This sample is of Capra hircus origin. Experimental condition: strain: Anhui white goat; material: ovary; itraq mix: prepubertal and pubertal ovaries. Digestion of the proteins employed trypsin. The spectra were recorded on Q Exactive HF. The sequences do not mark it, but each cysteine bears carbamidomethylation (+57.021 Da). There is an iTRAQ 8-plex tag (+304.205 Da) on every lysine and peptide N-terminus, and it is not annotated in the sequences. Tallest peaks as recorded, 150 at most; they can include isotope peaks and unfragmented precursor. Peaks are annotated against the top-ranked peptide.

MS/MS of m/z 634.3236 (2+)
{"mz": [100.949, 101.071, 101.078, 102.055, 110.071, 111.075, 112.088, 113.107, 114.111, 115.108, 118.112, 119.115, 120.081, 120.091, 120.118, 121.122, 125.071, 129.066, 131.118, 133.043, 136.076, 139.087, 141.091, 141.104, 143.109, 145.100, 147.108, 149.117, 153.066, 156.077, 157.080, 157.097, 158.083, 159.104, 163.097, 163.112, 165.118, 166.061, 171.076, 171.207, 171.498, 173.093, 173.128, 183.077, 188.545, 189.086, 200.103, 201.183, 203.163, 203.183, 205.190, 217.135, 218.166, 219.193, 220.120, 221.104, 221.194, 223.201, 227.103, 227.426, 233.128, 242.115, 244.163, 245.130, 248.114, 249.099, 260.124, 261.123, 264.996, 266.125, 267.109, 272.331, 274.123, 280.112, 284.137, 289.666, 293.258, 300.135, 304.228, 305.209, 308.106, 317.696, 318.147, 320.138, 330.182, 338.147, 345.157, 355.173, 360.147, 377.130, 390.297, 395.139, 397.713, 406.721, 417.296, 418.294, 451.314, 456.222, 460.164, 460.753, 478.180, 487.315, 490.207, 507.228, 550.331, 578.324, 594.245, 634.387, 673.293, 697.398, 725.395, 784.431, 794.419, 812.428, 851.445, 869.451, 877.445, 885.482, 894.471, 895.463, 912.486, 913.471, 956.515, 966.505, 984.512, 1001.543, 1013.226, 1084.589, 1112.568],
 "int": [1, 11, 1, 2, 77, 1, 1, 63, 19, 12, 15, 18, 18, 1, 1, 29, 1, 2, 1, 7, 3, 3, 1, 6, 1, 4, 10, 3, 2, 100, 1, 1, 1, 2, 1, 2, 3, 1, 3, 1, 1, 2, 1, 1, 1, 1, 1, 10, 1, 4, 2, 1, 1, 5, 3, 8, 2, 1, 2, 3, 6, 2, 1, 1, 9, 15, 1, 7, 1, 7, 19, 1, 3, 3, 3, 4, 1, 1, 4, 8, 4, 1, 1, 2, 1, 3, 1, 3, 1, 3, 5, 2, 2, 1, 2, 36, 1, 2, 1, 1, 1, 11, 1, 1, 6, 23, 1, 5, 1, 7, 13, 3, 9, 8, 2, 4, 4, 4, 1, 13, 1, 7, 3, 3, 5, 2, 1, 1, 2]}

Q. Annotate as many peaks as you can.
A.
ion	m/z
y1	156.077
y2	284.137
y3	355.173
y4	456.222
b1	418.294
b2	578.324
b3	725.395
b4	812.428
b5	913.471
b6	984.512
b7	1112.568
y2-H2O	266.125
y2-NH3	267.109
y3-NH3	338.147
y6-NH3	673.293
b4-H2O	794.419
b5-H2O	895.463
b6-H2O	966.505
a1	390.297
a2	550.331
a3	697.398
a4	784.431
a5	885.482
a6	956.515
int. ST-H2O	171.076
int. TA	173.093
int. ST	189.086
int. AQ	200.103
int. STA-H2O	242.115
int. STA	260.124
int. CF-CO	280.112
int. CF	308.106
int. CFS-H2O	377.130
int. CFS	395.139
imm(Q)	101.071
imm(H)	110.071
imm(C(cam))	133.043
reporter ion	113.107
reporter ion	114.111
reporter ion	115.108
reporter ion	118.112
reporter ion	119.115
reporter ion	120.118
reporter ion	121.122
imm(H) M+1	111.075
y1 M+1	157.080

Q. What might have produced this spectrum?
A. LCFSTAQH
Certainty: high, 99%
Other candidates: nothing close

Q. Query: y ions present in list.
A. y1, y2, y3 and y4.

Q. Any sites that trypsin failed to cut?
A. It has none.

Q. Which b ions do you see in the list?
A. b1, b2, b3, b4, b5, b6 and b7.

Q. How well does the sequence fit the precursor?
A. By calculation the m/z is 634.3240, which means an error of -0.6 ppm.